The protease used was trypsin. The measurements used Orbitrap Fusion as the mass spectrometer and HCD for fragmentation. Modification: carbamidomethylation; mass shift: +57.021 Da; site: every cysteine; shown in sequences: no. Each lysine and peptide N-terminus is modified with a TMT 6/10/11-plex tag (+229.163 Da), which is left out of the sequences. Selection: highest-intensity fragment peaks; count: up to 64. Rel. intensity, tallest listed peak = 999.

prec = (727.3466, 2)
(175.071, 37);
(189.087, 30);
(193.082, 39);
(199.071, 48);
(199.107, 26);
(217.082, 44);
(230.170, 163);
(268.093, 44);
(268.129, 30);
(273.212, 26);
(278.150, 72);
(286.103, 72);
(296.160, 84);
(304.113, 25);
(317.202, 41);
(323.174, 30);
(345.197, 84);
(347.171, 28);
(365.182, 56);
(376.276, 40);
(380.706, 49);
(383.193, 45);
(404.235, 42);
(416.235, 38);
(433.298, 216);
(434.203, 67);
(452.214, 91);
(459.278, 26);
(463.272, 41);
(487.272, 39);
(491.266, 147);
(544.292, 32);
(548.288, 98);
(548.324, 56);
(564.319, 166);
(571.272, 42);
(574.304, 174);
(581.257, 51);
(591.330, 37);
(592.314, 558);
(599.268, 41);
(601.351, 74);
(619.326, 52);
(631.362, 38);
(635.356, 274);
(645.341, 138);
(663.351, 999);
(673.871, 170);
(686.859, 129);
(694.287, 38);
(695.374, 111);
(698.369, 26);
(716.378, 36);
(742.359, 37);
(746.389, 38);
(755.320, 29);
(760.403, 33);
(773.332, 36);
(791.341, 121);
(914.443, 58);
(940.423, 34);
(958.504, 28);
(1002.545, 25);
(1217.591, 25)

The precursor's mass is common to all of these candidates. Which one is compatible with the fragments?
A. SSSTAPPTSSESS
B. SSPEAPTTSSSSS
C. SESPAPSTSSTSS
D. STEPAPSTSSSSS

A.

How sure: 99%
Assigned peaks: y2 = 193.082, y7 = 694.287, y8 = 791.341, b1 = 317.202, b2 = 404.235, b3 = 491.266, b4 = 592.314, b5 = 663.351, b6 = 760.403, b8 = 958.504, y2-H2O = 175.071, y3-H2O = 304.113, y8-H2O = 773.332, b4-H2O = 574.304, b5-H2O = 645.341, a3 = 463.272, a4 = 564.319, a5 = 635.356, internal ST = 189.087, internal SE-H2O = 199.071, internal PT = 199.107, internal SE = 217.082, internal PPT-H2O = 278.150, internal PPT = 296.160, internal PPTS = 383.193, internal PPTSSE = 599.268, whole tag = 230.170